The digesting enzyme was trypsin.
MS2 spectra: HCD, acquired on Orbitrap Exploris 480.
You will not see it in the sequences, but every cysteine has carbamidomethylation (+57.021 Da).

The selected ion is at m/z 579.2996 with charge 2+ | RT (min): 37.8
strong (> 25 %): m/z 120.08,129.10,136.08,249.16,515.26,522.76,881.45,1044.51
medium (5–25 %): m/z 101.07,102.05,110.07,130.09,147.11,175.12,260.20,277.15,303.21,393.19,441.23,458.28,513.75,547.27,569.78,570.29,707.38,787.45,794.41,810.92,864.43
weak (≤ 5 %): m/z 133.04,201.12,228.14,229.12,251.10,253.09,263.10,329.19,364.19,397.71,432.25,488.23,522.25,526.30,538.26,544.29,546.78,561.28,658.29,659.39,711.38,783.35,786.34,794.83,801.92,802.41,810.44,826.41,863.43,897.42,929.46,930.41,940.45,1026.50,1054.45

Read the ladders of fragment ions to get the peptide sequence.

A neutral mass of 1156.585 Da follows from the precursor at m/z 579.2996 with charge 2+.

y-ion ladder, read starting at the C-terminus, from H2O plus a proton (19.018):
y1 175.12: +156.10 = R
y2 303.21: +128.09 = K
y3 432.25: +129.04 = E
y5 707.38: +275.13 = a gap that fits F + Q, or K + M(+15.99) (order open)
y6 794.41: +87.03 = S
y7 881.45: +87.04 = S
y8 1044.51: +163.06 = Y
From the last y ion to the intact peptide (MH+): 113.08 = L/I

b series, read from the N-terminus, beginning at a proton (1.007):
b2 277.15: +276.14 = a gap that fits L/I + Y (order open)
b3 364.19: +87.04 = S

Sequence with mass gaps: LYSS[gap 275.13]EKR. Mass does not tell L from I, so L stands for either.

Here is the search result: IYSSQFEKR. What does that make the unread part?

QF weighs 275.127, for the gap of 275.13.
Total: 1156.588 Da calculated, 1156.585 Da from the precursor.

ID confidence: 99%
Peak identities:
| m/z | ion |
|---|---|
| 175.12 | y_1 |
| 303.21 | y_2 |
| 432.25 | y_3 |
| 707.38 | y_5 |
| 794.41 | y_6 |
| 397.71 | y_6^2 |
| 881.45 | y_7 |
| 441.23 | y_7^2 |
| 1044.51 | y_8 |
| 522.76 | y_8^2 |
| 277.15 | b_2 |
| 364.19 | b_3 |
| 863.43 | y_7-H2O |
| 1026.50 | y_8-H2O |
| 513.75 | y_8-H2O^2 |
| 249.16 | a_2 |
| 570.29 | p-H2O^2 |
| 251.10 | int. YS |
| 101.07 | immonium Q |
| 102.05 | immonium E |
| 120.08 | immonium F |
| 136.08 | immonium Y |